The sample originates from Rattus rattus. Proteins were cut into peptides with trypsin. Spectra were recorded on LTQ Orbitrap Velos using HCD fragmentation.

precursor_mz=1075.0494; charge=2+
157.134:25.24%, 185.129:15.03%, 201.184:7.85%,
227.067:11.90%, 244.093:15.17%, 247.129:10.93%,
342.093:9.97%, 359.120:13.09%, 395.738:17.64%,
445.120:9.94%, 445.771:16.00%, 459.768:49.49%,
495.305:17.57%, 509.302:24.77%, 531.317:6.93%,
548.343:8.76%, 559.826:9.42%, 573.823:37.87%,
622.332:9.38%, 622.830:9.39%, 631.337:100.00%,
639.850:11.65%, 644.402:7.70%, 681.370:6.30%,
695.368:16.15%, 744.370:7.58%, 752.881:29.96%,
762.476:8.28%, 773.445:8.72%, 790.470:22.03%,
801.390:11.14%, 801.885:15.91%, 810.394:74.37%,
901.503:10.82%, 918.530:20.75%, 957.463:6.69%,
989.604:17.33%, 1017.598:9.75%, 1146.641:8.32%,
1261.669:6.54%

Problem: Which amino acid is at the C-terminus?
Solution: D, aspartate.

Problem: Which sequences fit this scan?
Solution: (+304.21)-SRLEQVEDQDDVIALD [99%]

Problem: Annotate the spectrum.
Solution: 247.129 y2, 548.343 b2, 790.470 b4, 918.530 b5, 1017.598 b6, 1146.641 b7, 1261.669 b8, 631.337 b8^2+, 695.368 b9^2+, 752.881 b10^2+, 810.394 b11^2+, 531.317 b2-NH3, 644.402 b3-NH3, 773.445 b4-NH3, 901.503 b5-NH3, 622.332 b8-H2O^2+, 622.830 b8-NH3^2+, 744.370 b10-NH3^2+, 801.390 b11-H2O^2+, 801.885 b11-NH3^2+, 762.476 a4, 989.604 a6, 157.134 internal IA-CO, 185.129 internal IA, 244.093 internal DQ, 359.120 internal DQD

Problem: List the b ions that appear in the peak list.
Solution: b2, b4, b5, b6, b7, b8, b9, b10 and b11.

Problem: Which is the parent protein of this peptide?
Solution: SUMO-activating enzyme subunit 2 (Uba2, B1WC32, Rattus norvegicus), residues 624 to 639.

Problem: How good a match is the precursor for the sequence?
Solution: The expected m/z is 1075.0499, making the error -0.5 ppm.

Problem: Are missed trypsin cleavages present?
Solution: 1, on the C-terminal side of R2.